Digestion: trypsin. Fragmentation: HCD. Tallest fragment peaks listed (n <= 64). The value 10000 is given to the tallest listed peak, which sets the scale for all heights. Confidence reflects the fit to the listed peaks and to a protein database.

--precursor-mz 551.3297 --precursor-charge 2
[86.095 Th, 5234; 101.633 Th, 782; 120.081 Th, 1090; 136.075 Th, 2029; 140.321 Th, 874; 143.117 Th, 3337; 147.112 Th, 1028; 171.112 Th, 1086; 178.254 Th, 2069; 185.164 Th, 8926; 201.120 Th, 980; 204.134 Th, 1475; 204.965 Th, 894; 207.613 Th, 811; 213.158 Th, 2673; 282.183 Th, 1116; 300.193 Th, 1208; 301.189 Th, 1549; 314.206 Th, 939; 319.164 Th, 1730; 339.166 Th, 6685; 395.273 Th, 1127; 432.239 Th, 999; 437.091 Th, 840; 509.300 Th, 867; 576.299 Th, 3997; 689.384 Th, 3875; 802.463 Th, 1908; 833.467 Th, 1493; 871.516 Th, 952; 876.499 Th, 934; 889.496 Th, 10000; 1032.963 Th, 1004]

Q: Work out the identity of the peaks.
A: 147.11 is y1, 204.13 is y2, 319.16 is y3, 432.24 is y4, 576.30 is y6, 689.38 is y7, 802.46 is y8, 889.50 is y9, 213.16 is b2, 300.19 is b3, 282.18 is b3-H2O, 395.27 is b4-H2O, 185.16 is a2, 143.12 is internal LG-CO, 171.11 is internal LG, 314.21 is internal ISL, 86.10 is imm. L/I

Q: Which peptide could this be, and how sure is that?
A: VISLLGSIDGK 99%

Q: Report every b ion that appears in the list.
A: b2 and b3.